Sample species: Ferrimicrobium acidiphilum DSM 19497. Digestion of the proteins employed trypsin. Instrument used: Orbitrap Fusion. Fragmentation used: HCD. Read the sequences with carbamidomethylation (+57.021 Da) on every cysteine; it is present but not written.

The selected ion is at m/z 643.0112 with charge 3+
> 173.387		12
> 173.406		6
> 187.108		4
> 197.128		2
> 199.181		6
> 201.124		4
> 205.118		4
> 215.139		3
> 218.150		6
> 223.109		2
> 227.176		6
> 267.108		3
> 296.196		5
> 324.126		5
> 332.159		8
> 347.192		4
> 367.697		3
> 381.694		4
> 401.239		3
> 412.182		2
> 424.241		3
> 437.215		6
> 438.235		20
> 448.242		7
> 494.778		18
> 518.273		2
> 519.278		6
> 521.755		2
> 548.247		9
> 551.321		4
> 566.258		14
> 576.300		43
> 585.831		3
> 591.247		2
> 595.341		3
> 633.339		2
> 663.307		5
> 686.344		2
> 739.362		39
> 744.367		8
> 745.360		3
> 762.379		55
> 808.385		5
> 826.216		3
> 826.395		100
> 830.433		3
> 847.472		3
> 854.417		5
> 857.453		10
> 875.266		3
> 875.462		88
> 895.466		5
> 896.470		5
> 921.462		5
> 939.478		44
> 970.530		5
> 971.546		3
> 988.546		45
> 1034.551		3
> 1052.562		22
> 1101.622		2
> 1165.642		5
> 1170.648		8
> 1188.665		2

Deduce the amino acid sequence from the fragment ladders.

The precursor, m/z 643.0112 with charge state 3+, has neutral mass 1926.012 Da.

Take water plus a proton (19.018) as the start and read the y series from the C-terminus:
y2 218.150: +199.132 = a gap (could be A + K, in either order)
y3 347.192: +129.042 = E
y4 448.242: +101.050 = T
y5 519.278: +71.036 = A
y6 576.300: +57.022 = G
y7 739.362: +163.062 = Y
y8 826.395: +87.033 = S
y9 939.478: +113.083 = L/I
y10 1052.562: +113.084 = L/I
y11 1165.642: +113.080 = L/I
Step from the last y ion to MH+: 761.38 = residues left unassigned

b ions: N-terminus first, starting mass one proton (1.007):
b2 267.108: +266.101 = a gap (could be E + H, in either order)
b3 324.126: +57.018 = G
b4 437.215: +113.089 = L/I
b5 566.258: +129.043 = E
b6 663.307: +97.049 = P
b7 762.379: +99.072 = V
b8 875.462: +113.083 = L/I
b9 988.546: +113.084 = L/I
b10 1101.622: +113.076 = L/I
b11 1188.665: +87.043 = S

These steps get as far as [266.101]GLEPVLLLSYGATE[199.132], leaving the gaps open. L is written for L/I.

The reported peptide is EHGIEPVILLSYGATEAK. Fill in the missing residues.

266.101 Da is EH, whose residues add up to 266.102.
199.132 Da is AK, whose residues add up to 199.132.
Its calculated mass is 1926.010 Da, and the precursor gives 1926.012.

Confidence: almost certain, 99%
Peaks accounted for: 197.13 (int. PV), 199.18 (int. IL-CO), 201.12 (y2-NH3), 218.15 (y2), 227.18 (int. IL), 267.11 (b2), 324.13 (b3), 332.16 (b6++), 347.19 (y3), 381.69 (b7++), 437.22 (b4), 438.24 (b8++), 448.24 (y4), 494.78 (b9++), 518.27 (y10-NH3++), 519.28 (y5), 548.25 (b5-H2O), 551.32 (b10++), 566.26 (b5), 576.30 (y6), 585.83 (b11-H2O++), 663.31 (b6), 739.36 (y7), 744.37 (b7-H2O), 762.38 (b7), 808.39 (y8-H2O), 826.40 (y8), 847.47 (a8), 857.45 (b8-H2O), 875.46 (b8), 921.46 (y9-H2O), 939.48 (y9), 970.53 (b9-H2O), 988.55 (b9), 1034.55 (y10-H2O), 1052.56 (y10), 1101.62 (b10), 1165.64 (y11), 1170.65 (b11-H2O), 1188.67 (b11)